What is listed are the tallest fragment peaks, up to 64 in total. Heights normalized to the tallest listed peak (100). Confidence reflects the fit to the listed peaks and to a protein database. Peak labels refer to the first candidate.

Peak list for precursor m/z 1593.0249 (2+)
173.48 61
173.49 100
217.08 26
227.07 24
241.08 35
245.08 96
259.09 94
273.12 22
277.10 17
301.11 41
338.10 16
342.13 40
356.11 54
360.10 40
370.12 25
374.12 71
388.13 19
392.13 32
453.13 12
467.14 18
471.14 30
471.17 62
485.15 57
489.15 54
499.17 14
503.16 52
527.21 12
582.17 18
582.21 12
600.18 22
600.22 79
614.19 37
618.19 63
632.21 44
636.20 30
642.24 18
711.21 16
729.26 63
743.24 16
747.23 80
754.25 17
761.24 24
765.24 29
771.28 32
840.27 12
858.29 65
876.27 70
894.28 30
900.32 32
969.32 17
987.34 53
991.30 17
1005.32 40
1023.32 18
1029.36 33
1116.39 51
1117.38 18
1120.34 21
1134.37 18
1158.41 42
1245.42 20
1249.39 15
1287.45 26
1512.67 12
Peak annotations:
259.09  y2-H2O
273.12  a2
277.10  y2
301.11  b2
342.13  internal PED
360.10  internal DED
370.12  internal EEE-H2O
374.12  y3-H2O
388.13  internal EEE
392.13  y3
471.17  internal EPED
489.15  internal EDED
503.16  y4-H2O
527.21  b4
618.19  y5-H2O
636.20  y5
642.24  b5
729.26  internal PEDEEE
747.23  y6-H2O
754.25  b6-NH3
765.24  y6
771.28  b6
876.27  y7-H2O
894.28  y7
900.32  b7
1005.32  y8-H2O
1023.32  y8
1029.36  b8
1134.37  y9-H2O
1158.41  b9
1249.39  y10-H2O
1287.45  b10
Likeliest peptide: [Carbamidomethyl]-NEPEDEEEEEEEEDEDEEEEDEDEE
Estimated probability: 50%
Lower-ranked matches: NE[Carbamidomethyl]PEDEEEEEEEEDEDEEEEDEDEE 15%
Too few site-determining ions to place the modification firmly.
Measured neutral mass: 3184.035 Da

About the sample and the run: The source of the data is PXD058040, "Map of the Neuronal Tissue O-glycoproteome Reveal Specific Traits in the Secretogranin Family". Sample: Homo sapiens. Recorded for this sample: strain: SH-SY5Y; material: conditioned culture medium (secretome); genotype: wild type; medium: serum-free RPMI. The protein sample was treated with trypsin for digestion. Fragmentation by HCD; spectra measured on Orbitrap Fusion.